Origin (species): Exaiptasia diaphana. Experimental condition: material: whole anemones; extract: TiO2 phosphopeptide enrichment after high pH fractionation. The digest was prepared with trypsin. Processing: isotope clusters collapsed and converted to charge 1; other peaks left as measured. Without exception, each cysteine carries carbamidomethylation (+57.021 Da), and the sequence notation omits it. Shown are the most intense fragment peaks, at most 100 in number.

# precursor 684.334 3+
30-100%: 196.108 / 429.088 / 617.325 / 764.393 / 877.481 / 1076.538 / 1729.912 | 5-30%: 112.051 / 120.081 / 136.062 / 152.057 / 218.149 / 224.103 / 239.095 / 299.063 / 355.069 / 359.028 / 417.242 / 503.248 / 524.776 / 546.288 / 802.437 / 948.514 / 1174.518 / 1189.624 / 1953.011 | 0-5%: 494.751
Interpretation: GS(ph)PPIADKDAAALFAEAQAK
Match confidence: 90%
Close rivals: none found
Elemental formula: C87H140N23O32P
Calculated monoisotopic mass: 2049.9772 Da
Share of listed intensity explained: 69%
Backbone bonds with an ion: 8 of 19
Taxon: Exaiptasia diaphana
Order not fixed by the main ion series: G1-P3, P4-A11, A17-Q18, A19-K20
Explained peaks: y2 218.15 | y4 417.24 | y5 546.29 | y6 617.33 | y7 764.39 | y8 877.48 | y9 948.51 | y17 1729.91 | b12 1174.52 | b3-H3PO4 224.10 | b11-H3PO4++ 503.25 | b12-H3PO4 1076.54 | b13-H3PO4 1189.62 | immonium F 120.08